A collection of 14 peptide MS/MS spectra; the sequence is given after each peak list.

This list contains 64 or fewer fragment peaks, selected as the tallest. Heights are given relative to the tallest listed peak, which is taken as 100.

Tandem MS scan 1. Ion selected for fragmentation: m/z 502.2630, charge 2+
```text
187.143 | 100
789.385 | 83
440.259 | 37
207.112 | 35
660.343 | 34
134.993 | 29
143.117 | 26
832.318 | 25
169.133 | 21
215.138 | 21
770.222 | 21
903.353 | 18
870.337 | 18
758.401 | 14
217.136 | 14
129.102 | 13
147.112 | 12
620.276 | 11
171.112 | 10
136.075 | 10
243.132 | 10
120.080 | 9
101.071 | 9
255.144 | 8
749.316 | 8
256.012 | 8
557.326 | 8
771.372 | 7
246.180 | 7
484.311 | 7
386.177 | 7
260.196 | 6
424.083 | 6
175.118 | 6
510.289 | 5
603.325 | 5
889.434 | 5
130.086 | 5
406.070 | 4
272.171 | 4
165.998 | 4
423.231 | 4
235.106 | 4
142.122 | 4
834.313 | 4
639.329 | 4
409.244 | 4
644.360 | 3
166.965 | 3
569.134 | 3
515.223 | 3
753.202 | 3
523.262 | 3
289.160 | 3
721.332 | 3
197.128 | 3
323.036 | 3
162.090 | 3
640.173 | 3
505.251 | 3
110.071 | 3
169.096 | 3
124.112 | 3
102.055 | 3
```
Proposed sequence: TIEGYPAPR
ID confidence: 0.99
Chemical formula: C45H70N12O14
Explained intensity: 44%
Measured neutral mass: 1002.511 Da
Stretches of unproven order: T1-I2, P6-A7
Peak labels: 102.055 immonium E; 136.075 immonium Y; 169.096 int PA; 175.118 y1; 187.143 a2; 197.128 b2-H2O; 215.138 b2; 243.132 int IE; 255.144 y2-NH3; 272.171 y2; 423.231 y4-NH3; 440.259 y4; 603.325 y5; 660.343 y6; 771.372 y7-H2O; 789.385 y7

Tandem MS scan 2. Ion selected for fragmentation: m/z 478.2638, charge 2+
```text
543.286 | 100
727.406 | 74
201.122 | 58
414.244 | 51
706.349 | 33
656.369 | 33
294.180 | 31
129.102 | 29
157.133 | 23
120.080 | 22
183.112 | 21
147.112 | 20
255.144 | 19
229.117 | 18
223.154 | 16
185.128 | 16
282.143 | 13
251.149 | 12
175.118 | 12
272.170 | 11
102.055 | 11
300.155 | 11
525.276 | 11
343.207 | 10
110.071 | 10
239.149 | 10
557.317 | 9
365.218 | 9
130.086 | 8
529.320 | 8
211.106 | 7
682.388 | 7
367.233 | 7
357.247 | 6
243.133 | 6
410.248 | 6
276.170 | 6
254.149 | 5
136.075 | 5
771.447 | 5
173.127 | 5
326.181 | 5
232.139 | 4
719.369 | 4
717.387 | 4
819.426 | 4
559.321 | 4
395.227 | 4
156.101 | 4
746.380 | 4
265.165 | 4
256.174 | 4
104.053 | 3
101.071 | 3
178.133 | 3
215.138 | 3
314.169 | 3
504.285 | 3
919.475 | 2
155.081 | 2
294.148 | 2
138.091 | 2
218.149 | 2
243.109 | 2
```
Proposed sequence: EVAIEAAPR
ID confidence: 0.99
Chemical formula: C41H70N12O14
Explained intensity: 59%
Measured neutral mass: 954.513 Da
Stretches of unproven order: E1-V2
Peak labels: 102.055 a1; 157.133 int AI-CO; 175.118 y1; 185.128 int AI; 201.122 a2; 211.106 b2-H2O; 215.138 int IE-CO; 229.117 b2; 243.133 int IE; 255.144 y2-NH3; 272.170 y2; 282.143 b3-H2O; 300.155 b3; 314.169 int AIE; 326.181 y3-NH3; 343.207 y3; 395.227 b4-H2O; 414.244 y4; 525.276 y5-H2O; 543.286 y5; 656.369 y6; 727.406 y7

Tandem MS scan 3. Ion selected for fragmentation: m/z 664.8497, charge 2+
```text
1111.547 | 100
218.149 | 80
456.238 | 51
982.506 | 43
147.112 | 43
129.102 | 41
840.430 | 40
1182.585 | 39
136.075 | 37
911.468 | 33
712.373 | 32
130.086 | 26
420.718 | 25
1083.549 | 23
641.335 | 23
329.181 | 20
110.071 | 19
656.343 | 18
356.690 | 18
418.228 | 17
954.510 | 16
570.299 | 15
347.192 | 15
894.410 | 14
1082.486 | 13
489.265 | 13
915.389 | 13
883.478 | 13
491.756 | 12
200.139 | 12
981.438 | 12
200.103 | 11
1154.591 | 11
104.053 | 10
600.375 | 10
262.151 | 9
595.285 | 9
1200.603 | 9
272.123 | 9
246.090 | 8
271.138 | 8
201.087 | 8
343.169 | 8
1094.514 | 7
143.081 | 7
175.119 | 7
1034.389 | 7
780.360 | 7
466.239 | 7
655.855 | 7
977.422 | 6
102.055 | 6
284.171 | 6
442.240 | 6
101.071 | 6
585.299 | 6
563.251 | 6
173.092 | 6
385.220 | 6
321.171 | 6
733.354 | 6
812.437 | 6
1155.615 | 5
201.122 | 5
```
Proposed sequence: RGEVQAAQAAEAK
ID confidence: 0.99
Chemical formula: C54H93N19O20
Explained intensity: 77%
Measured neutral mass: 1327.685 Da
Stretches of unproven order: R1-E3
Peak labels: 101.071 immonium Q; 102.055 immonium E; 129.102 y1-H2O; 130.086 y1-NH3; 143.081 int AA; 147.112 y1; 173.092 int AE-CO; 200.103 int QA; 200.139 y2-H2O; 201.087 int AE; 201.122 y2-NH3; 218.149 y2; 271.138 int QAA; 272.123 int AAE; 321.171 b6 2+; 329.181 y3-H2O; 343.169 b3; 347.192 y3; 356.690 b7 2+; 418.228 y4; 420.718 b8 2+; 442.240 b4; 456.238 b9 2+; 489.265 y5; 491.756 b10 2+; 570.299 b5; 641.335 b6; 712.373 b7; 812.437 a8; 840.430 b8; 883.478 a9; 911.468 b9; 954.510 a10; 982.506 b10; 1083.549 a11; 1094.514 b11-NH3; 1111.547 b11; 1154.591 a12; 1182.585 b12

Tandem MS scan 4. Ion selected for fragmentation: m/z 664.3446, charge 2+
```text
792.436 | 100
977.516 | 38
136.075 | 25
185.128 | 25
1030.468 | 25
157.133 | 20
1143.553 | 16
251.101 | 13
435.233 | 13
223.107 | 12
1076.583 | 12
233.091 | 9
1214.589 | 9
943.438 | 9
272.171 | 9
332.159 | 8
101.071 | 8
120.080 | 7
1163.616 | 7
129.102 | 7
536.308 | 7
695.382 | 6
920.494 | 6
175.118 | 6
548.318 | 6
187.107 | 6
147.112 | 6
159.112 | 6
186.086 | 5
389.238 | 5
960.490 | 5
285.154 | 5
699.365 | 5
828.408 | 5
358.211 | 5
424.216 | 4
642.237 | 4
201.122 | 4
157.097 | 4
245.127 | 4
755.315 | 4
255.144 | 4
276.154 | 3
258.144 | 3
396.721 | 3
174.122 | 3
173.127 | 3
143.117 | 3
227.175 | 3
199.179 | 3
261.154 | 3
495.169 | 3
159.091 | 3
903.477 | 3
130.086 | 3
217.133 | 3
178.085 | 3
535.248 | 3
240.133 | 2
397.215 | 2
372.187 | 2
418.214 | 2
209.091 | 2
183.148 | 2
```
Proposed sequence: IALSDEYFIEK
ID confidence: 0.99
Chemical formula: C62H94N12O20
Explained intensity: 34%
Measured neutral mass: 1326.675 Da
Stretches of unproven order: none
Peak labels: 120.080 immonium F; 129.102 y1-H2O; 130.086 y1-NH3; 136.075 immonium Y; 147.112 y1; 157.133 a2; 185.128 b2; 258.144 y2-H2O; 276.154 y2; 389.238 y3; 495.169 int SDEY; 536.308 y4; 699.365 y5; 828.408 y6; 943.438 y7; 1030.468 y8; 1143.553 y9; 1214.589 y10
Probable second peptide in the scan: YSVGQPFIYPR, charge 2, m/z 663.85; its peaks: 175.118 y1; 251.101 b2; 272.171 y2; 435.233 y3; 535.248 b5; 548.318 y4; 695.382 y5; 792.436 y6; 920.494 y7; 977.516 y8; 1076.583 y9; 1163.616 y10

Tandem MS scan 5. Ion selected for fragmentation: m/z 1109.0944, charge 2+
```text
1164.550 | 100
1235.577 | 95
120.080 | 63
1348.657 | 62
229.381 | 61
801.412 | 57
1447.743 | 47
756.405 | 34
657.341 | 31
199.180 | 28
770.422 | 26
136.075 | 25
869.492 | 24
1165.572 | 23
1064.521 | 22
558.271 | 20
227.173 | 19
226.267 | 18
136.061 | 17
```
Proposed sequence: IIIDSEVVIATFDAANQELR
ID confidence: 0.90
Chemical formula: C98H161N25O33
Explained intensity: 68%
Measured neutral mass: 2216.174 Da
Stretches of unproven order: I3-V7, T11-D13, A14-R20
Peak labels: 120.080 immonium F; 199.180 a2; 227.173 b2; 770.422 b7; 801.412 y7; 869.492 b8; 1164.550 y10; 1235.577 y11; 1348.657 y12; 1447.743 y13

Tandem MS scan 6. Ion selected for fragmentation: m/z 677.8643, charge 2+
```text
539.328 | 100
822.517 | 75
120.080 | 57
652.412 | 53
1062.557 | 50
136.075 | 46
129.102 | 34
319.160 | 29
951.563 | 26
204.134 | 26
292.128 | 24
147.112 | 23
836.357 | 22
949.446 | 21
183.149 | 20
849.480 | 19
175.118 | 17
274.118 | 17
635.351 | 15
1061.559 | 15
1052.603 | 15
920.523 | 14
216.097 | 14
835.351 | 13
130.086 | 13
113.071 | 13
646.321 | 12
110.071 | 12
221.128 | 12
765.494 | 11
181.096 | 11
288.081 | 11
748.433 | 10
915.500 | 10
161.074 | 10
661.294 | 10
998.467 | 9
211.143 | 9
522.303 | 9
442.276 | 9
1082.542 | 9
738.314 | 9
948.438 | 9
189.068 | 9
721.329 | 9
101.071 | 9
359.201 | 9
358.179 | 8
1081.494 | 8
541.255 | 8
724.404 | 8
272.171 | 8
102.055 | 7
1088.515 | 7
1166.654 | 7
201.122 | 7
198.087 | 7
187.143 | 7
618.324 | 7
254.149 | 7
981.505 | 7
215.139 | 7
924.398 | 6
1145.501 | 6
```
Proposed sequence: GMNTEGILPGPLR
ID confidence: 0.99
Chemical formula: C58H99N17O18S
Explained intensity: 32%
Measured neutral mass: 1353.714 Da
Stretches of unproven order: G1-M2, G10-L12
Peak labels: 102.055 immonium E; 161.074 a2; 175.118 y1; 189.068 b2; 442.276 y4; 522.303 y5-NH3; 539.328 y5; 652.412 y6; 765.494 y7; 822.517 y8; 951.563 y9; 1052.603 y10; 1166.654 y11

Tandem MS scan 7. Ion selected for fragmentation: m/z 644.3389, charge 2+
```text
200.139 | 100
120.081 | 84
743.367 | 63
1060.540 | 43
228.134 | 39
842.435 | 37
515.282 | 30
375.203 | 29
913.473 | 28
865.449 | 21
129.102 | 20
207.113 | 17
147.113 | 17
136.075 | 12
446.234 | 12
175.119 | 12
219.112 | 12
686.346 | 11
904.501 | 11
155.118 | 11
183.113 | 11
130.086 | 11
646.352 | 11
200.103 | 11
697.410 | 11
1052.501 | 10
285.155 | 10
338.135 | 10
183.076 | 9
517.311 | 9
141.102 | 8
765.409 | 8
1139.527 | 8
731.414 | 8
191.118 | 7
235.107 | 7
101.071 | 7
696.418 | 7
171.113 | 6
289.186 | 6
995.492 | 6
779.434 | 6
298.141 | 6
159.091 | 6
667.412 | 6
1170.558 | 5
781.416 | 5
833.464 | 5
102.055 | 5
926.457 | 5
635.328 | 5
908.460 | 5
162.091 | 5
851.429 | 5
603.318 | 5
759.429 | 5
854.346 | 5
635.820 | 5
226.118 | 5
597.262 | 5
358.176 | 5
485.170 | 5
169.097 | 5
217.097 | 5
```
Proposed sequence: NIFAVGGNPEAAK
ID confidence: 0.99
Chemical formula: C57H90N16O18
Explained intensity: 64%
Measured neutral mass: 1286.663 Da
Stretches of unproven order: N1-I2, G7-N8, P9-E10
Peak labels: 102.055 immonium E; 120.081 immonium F; 129.102 y1-H2O; 130.086 y1-NH3; 147.113 y1; 171.113 int AV; 191.118 int FA-CO; 200.139 a2; 219.112 int FA; 228.134 b2; 285.155 int AVGG; 289.186 y3; 298.141 int PEA; 358.176 b3-NH3; 375.203 b3; 515.282 y5; 635.328 precursor-H2O 2+; 635.820 precursor-NH3 2+; 686.346 y7; 743.367 y8; 842.435 y9; 913.473 y10; 1060.540 y11

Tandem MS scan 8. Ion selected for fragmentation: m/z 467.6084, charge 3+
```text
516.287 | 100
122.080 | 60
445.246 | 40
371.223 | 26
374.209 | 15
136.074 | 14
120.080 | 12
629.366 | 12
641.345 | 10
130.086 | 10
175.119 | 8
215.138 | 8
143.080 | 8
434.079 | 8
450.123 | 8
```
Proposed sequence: TTLTLELIAAAQR
ID confidence: 0.90
Chemical formula: C61H109N17O20
Explained intensity: 60%
Measured neutral mass: 1399.803 Da
Stretches of unproven order: T1-L7, A11-Q12
Peak labels: 143.080 int AA; 175.119 y1; 215.138 int TL; 374.209 y3; 445.246 y4; 516.287 y5; 629.366 y6; 641.345 b6-H2O

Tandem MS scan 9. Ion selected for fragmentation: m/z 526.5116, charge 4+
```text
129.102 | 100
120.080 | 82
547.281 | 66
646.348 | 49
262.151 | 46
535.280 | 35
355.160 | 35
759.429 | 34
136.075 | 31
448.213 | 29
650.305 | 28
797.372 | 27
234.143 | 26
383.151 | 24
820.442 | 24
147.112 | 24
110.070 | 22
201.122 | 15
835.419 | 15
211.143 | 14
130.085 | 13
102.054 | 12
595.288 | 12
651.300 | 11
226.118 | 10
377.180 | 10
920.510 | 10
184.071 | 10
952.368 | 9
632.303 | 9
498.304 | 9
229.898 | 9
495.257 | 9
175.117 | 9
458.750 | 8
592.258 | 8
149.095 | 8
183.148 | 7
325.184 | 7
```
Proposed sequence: VHYHGQLVDGTVFDSSVSR
ID confidence: 0.90
Chemical formula: C92H139N27O30
Explained intensity: 35%
Measured neutral mass: 2102.017 Da
Stretches of unproven order: V1-L7, V8-V12, S15-V17
Peak labels: 110.070 immonium H; 120.080 immonium F; 136.075 immonium Y; 175.117 y1; 262.151 y2; 535.280 y5; 595.288 b11-H2O 2+; 632.303 y6-H2O; 650.305 y6; 797.372 y7; 835.419 b7

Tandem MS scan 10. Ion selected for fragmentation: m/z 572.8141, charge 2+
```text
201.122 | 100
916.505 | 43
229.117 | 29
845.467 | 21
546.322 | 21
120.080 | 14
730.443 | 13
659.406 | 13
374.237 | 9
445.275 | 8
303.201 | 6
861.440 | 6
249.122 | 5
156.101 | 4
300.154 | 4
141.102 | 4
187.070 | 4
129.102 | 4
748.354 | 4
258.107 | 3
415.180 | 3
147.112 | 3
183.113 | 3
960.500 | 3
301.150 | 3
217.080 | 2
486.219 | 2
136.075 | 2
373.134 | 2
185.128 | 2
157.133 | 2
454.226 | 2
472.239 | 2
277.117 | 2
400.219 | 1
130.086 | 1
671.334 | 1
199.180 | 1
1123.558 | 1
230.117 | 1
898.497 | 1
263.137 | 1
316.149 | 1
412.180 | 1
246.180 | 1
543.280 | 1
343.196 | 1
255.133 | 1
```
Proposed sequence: DIADAITAAGVK
ID confidence: 0.99
Chemical formula: C49H85N13O18
Explained intensity: 81%
Measured neutral mass: 1143.614 Da
Stretches of unproven order: D1-I2
Peak labels: 129.102 y1-H2O; 130.086 y1-NH3; 147.112 y1; 157.133 int IA-CO; 185.128 int IA; 187.070 int AD; 201.122 a2; 229.117 b2; 246.180 y2; 258.107 int ADA; 300.154 b3; 301.150 int TAAG; 303.201 y3; 374.237 y4; 415.180 b4; 445.275 y5; 486.219 b5; 546.322 y6; 659.406 y7; 730.443 y8; 845.467 y9; 898.497 y10-H2O; 916.505 y10

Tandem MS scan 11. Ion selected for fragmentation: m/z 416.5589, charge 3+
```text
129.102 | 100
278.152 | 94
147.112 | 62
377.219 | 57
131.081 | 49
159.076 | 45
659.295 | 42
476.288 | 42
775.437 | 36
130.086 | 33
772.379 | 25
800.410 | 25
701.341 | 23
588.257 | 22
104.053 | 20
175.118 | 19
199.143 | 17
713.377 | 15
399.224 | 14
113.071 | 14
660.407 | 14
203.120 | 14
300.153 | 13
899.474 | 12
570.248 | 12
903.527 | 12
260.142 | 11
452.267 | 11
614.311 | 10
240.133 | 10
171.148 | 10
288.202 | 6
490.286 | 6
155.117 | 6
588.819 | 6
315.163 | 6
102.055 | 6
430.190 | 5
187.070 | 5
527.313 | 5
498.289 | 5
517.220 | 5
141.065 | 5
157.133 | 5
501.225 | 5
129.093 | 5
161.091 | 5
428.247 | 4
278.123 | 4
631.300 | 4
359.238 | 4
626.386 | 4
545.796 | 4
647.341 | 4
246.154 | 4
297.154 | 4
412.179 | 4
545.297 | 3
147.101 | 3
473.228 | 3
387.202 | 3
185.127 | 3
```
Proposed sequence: ASGEKDALVVMK
ID confidence: 0.99
Chemical formula: C53H94N14O18S
Explained intensity: 79%
Measured neutral mass: 1246.655 Da
Stretches of unproven order: G3-E4
Peak labels: 102.055 immonium E; 104.053 immonium M; 129.102 y1-H2O; 130.086 y1-NH3; 131.081 a2; 141.065 b2-H2O; 147.112 y1; 157.133 int AL-CO; 159.076 b2; 171.148 int VV-CO; 185.127 int AL; 187.070 int GE; 199.143 int VV; 260.142 y2-H2O; 278.152 y2; 297.154 int GEK-H2O; 300.153 int DAL; 315.163 int GEK; 377.219 y3; 399.224 int DALV; 428.247 int KDAL; 430.190 int GEKD; 452.267 y8 2+; 473.228 b5; 476.288 y4; 545.297 y10 2+; 545.796 y10 2+ M+1; 570.248 b6-H2O; 588.257 b6; 588.819 y11 2+; 631.300 a7; 659.295 b7; 660.407 y6; 772.379 b8; 775.437 y7; 903.527 y8

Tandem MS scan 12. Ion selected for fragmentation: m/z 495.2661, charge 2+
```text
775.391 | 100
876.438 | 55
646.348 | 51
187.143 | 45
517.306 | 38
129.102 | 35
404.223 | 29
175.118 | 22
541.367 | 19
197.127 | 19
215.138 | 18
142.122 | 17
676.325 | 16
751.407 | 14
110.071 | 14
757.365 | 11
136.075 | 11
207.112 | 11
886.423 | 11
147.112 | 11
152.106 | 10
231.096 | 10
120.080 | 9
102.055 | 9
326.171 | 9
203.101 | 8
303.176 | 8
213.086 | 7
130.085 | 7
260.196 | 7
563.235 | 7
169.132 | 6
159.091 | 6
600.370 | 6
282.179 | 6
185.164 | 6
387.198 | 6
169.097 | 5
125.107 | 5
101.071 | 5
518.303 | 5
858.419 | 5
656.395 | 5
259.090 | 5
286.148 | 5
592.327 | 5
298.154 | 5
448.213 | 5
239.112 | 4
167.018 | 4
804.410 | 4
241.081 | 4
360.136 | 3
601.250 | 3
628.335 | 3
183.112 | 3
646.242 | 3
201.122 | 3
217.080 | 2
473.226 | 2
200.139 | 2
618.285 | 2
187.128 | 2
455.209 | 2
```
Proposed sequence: LTEELTQR
ID confidence: 0.99
Chemical formula: C41H72N12O16
Explained intensity: 60%
Measured neutral mass: 988.518 Da
Stretches of unproven order: none
Peak labels: 101.071 immonium Q; 102.055 immonium E; 175.118 y1; 187.143 a2; 197.127 b2-H2O; 203.101 int TE-CO; 213.086 int TE-H2O; 215.138 b2; 231.096 int TE; 241.081 int EE-H2O; 259.090 int EE; 286.148 y2-NH3; 303.176 y2; 326.171 b3-H2O; 360.136 int TEE; 387.198 y3-NH3; 404.223 y3; 455.209 b4-H2O; 473.226 b4; 517.306 y4; 628.335 y5-H2O; 646.348 y5; 775.391 y6; 858.419 y7-H2O; 876.438 y7

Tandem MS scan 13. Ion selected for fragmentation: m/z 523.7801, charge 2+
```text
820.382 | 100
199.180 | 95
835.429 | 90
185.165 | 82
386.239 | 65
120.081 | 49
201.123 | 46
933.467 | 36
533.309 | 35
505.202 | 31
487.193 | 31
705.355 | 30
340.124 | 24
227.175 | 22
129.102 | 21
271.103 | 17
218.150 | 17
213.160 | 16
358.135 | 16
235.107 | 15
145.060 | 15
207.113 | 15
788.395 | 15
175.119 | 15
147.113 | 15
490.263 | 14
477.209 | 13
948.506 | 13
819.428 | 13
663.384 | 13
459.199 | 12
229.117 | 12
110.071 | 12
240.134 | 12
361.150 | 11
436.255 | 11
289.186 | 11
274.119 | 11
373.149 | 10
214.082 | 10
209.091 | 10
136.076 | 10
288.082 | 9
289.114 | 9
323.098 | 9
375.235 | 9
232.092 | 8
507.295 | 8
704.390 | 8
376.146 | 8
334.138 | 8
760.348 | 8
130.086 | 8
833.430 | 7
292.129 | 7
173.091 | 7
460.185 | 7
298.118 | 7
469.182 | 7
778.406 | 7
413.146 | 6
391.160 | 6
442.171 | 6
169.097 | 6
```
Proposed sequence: ILDGDFPAAK
ID confidence: 0.99
Chemical formula: C48H75N11O15
Explained intensity: 46%
Measured neutral mass: 1045.546 Da
Stretches of unproven order: G4-D5
Peak labels: 120.081 immonium F; 129.102 y1-H2O; 130.086 y1-NH3; 147.113 y1; 169.097 int PA; 199.180 a2; 201.123 y2-NH3; 218.150 y2; 227.175 b2; 229.117 int LD; 240.134 int PAA; 288.082 int DGD; 289.186 y3; 386.239 y4; 533.309 y5; 705.355 y7; 820.382 y8; 933.467 y9

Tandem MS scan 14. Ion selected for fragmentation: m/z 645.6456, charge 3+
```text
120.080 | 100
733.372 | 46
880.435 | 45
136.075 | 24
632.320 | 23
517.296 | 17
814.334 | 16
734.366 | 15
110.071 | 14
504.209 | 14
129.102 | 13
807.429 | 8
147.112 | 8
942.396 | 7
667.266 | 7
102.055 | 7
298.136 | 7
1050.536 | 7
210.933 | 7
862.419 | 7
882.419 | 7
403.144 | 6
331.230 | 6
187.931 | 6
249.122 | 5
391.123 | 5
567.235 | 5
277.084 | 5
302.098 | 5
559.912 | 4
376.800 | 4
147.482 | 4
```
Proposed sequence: M(ox)ENLYFAGLFTDGELAK
ID confidence: 0.99
Chemical formula: C88H131N19O28S
Explained intensity: 82%
Measured neutral mass: 1933.915 Da
Stretches of unproven order: M1-E2, G13-E14, L15-A16
Peak labels: 102.055 immonium E; 120.080 immonium F; 129.102 y1-H2O; 136.075 immonium Y; 147.112 y1; 249.122 int FT; 277.084 b2; 302.098 int DGE; 331.230 y3; 391.123 b3; 403.144 int TDGE; 504.209 b4; 517.296 y5; 632.320 y6; 667.266 b5; 733.372 y7; 814.334 b6; 862.419 y8-H2O; 880.435 y8; 942.396 b8; 1050.536 y10

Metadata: Biological source: Vibrio cholerae O1 biovar El Tor str. N16961. Proteolysis was carried out with trypsin. Mass spectrometer Q Exactive Plus, fragmentation HCD.